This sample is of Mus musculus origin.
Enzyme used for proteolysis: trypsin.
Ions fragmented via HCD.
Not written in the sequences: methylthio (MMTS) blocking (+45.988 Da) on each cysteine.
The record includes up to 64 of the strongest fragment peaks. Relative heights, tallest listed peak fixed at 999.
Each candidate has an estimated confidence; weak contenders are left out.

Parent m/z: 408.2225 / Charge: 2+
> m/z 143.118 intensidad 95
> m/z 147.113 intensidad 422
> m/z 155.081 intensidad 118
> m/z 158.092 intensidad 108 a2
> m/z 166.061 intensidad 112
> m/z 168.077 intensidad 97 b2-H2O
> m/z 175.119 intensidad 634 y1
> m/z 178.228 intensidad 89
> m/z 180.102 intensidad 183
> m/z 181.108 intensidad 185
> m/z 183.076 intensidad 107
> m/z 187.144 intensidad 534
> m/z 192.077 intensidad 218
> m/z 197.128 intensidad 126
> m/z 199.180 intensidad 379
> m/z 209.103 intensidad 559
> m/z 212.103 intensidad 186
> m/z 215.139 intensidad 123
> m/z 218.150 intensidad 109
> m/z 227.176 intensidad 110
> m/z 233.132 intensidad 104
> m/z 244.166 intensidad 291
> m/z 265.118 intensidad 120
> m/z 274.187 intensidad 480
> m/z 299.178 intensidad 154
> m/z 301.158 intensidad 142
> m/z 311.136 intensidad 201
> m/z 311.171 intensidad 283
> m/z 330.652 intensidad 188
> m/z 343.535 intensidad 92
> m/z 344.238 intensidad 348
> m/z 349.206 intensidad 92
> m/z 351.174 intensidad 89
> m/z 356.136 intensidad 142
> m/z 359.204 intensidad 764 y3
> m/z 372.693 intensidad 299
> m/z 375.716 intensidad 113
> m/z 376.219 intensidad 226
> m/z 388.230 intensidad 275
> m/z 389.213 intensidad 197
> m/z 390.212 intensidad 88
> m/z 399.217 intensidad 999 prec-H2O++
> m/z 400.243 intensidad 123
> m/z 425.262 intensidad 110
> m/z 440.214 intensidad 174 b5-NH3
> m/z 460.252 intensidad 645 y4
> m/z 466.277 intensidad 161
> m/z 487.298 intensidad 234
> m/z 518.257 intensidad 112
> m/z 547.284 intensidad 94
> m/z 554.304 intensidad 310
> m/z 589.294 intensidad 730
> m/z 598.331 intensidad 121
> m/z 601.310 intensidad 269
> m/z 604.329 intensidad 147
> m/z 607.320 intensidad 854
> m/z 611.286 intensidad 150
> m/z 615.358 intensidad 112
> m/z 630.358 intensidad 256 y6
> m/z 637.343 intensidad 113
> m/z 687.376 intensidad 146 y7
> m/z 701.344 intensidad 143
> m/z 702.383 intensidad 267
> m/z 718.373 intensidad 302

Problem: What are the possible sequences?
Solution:
- QGGLTPSR (0.90)
- EAQVNVR (0.05)
Another sequence also explains some of the peaks.

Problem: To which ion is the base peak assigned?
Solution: That peak, m/z 399.217, is prec-H2O++: the whole peptide after loss of water.